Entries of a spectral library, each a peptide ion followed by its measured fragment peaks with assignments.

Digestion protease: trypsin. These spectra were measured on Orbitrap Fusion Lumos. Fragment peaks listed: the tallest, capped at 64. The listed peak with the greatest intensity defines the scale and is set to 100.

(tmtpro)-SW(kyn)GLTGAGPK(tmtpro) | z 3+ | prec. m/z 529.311
213.066 7
226.820 64
226.835 5
230.170 15
233.180 6
254.149 4
274.188 3
274.690 75 y2++
274.707 5
303.200 24 y3++
304.695 6
305.214 14 intact tag
311.169 7
323.225 10
353.714 8
358.225 6
388.288 9
392.246 21 b1
409.273 43
418.234 7
423.743 12
426.238 10
432.748 10
437.740 8
446.746 19
450.317 6
451.319 100 y1
508.341 18
510.774 6
548.372 70 y2
582.320 9 b2
592.846 9
605.393 50 y3
621.332 13 b3-H2O
621.423 7
639.341 49 b3
649.387 6
656.365 5
676.429 12 y4
678.408 5
712.920 22
714.425 29
714.927 32
715.429 37
724.430 17 a4
733.452 13 y5
752.423 23 b4
834.433 4
835.454 6 b5-H2O
853.470 8 b5
892.476 4 b6-H2O
910.497 9 b6
948.542 4
1027.526 4
1198.687 3
1262.709 5
1263.708 9
1270.713 16
1274.732 10
1275.734 11
1304.732 5
Match confidence: probable

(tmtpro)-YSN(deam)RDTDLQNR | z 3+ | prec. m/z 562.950
175.119 32 y1
226.822 100
230.170 13
255.109 16
272.135 21 y2-NH3
277.423 7
289.162 21 y2
305.214 12 intact tag
324.552 8
346.351 10
359.028 8
417.222 12 y3
422.727 15
451.321 11
468.277 21 b1
475.005 17
509.256 63 y8++
522.247 36
530.304 75 y4
579.275 52 b7++
635.816 13 b8++
670.335 17 b3
699.846 15 b9++
746.380 26 y6
757.853 24
763.350 40
763.854 60
765.360 36
765.863 46
766.363 83
861.403 15 y7
862.407 16 y7 13C
958.427 9
964.630 12
968.638 33
970.552 34
970.648 36
996.410 13
1115.516 10 y9-NH3
1155.832 9
1155.976 14
Match confidence: confident

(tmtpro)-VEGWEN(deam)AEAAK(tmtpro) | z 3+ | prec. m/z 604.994
110.071 16
159.091 27 W immonium
201.087 10 internal AE
226.826 17
227.066 8 internal EN(deam)-H2O
230.170 16
244.108 9 internal GW
245.076 14 internal EN(deam)
261.682 4 y2++
298.103 4 internal EN(deam)A-H2O
305.214 16 intact tag
316.112 10 internal EN(deam)A
323.224 11
365.715 6
374.719 23
376.287 7 a1
379.712 5
388.289 7
388.716 30
404.283 41 b1
414.129 4
431.155 6 internal WEN(deam)
450.317 4
451.320 100 y1
453.238 15
488.177 5 internal GWEN(deam)
490.204 4
510.751 8
522.357 97 y2
533.325 47 b2
590.346 85 b3
592.843 13
593.394 60 y3
617.220 6
649.387 4
682.378 7
704.421 6 y4-H2O
722.435 19 y4
748.432 22 a4
753.410 5
758.416 7 b4-H2O
759.420 8
776.423 79 b4
793.475 5 y5
817.379 4
820.468 5
825.976 4
827.976 8
828.474 16
828.977 36
905.468 25 b5
908.500 4 y6
1002.485 4 b6-H2O
1020.494 42 b6
1027.553 5
1047.535 7
1052.561 4
1053.564 7
1075.559 4
1091.533 12 b7
1485.824 4
1499.820 7
1501.832 12
1503.838 10
Match confidence: confident

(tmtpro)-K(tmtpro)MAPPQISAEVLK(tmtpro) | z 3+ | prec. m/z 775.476
226.819 38
226.834 4
230.170 21
305.214 17 intact tag
323.171 8 internal PPQ
355.265 5
369.263 7 b1++
387.189 4 internal SAEV
388.288 7
408.260 6
420.785 5
434.782 24 b2++
436.256 12 internal PPQI
451.320 66 y1
456.303 18
469.798 11
470.300 100 b3++
496.832 8
518.826 22 b4++
523.286 8 internal PPQIS
564.404 64 y2
575.865 16
591.328 4
594.321 6 internal PPQISA
617.385 27
631.382 84 b6++
663.472 30 y3
673.925 15
687.924 42 b7++
693.418 47 y10++
731.442 34 b8++
737.516 15 b1
748.752 37
757.954 22 b9-H2O++
766.958 16 b9++
784.473 18
792.514 28 y4
817.483 7
822.434 8
822.967 6 b10-NH3++
831.481 46 b10++
863.551 24 y5
868.556 25 b2
881.012 13 b11++
911.601 11 a3
935.519 6
938.596 6
939.592 61 b3
950.582 42 y6
1044.563 9
1063.664 12 y7
1076.641 5
1084.146 12
1084.654 25
1106.643 7
1191.730 9 y8
1230.711 5
1231.711 6
1288.778 10 y9
1374.872 4
1385.830 28 y10
1456.862 4 y11
2012.167 5
2014.175 6
Match confidence: confident

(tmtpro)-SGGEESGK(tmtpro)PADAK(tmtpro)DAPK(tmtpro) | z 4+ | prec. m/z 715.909
226.812 14
226.828 33
230.170 15
233.180 8
253.452 3
283.467 3
288.908 3
305.214 10 intact tag
387.236 3
388.287 7
391.245 4
392.247 6 b1
451.318 15 y1
462.280 3
477.039 3
529.333 3
547.366 3
548.372 34 y2
619.402 40 y3
619.889 17
635.331 8 b4
651.732 4 y10+++
656.870 7
670.867 34 b8++
684.367 5
748.075 25 b14+++
760.948 22 y9++
771.750 14 b15+++
812.424 21 b11++
824.133 7
852.810 8
877.153 11
877.821 11
895.161 11
900.497 52
900.831 100
1041.038 8
1043.045 5
1043.547 10
1082.663 4
1121.612 4 b14++
1122.102 7
1179.595 3
1184.613 6
1185.611 6
1198.647 6
1269.673 13
1270.175 26
1273.685 13
1275.690 28
1359.761 6
1468.743 4
1469.731 5
1520.886 4 y9
2378.205 5
2380.194 4
Match confidence: confident